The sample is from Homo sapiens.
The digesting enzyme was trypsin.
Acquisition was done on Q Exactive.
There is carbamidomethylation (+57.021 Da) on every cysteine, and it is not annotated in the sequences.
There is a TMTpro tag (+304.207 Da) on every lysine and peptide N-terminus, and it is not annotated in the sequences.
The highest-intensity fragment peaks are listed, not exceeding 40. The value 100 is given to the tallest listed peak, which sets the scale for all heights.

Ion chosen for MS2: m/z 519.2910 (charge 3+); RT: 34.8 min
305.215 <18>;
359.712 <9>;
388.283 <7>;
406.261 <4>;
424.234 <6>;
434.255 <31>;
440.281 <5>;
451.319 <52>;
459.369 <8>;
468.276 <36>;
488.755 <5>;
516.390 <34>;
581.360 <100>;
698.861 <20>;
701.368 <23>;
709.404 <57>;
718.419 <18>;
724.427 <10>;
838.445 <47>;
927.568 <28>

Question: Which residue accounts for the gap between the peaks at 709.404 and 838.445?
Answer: The gap comes to 129.041. The residue that fits is glutamate (E), residue mass 129.043.

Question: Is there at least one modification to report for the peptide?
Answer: No, none.

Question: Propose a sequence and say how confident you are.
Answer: YLHEEEK
Estimated probability: 99%
Alternatives: none

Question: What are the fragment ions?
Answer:
y1 451.319
y3 709.404
y4 838.445
b1 468.276
b2 581.360
b3 718.419
b3 2+ 359.712
b4 2+ 424.234
b5 2+ 488.755
a1 440.281
whole tag 305.215

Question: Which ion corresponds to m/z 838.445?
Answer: The identity of the m/z 838.445 peak is y4: the last 4 residues (EEEK), charge 1+.

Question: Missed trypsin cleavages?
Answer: No.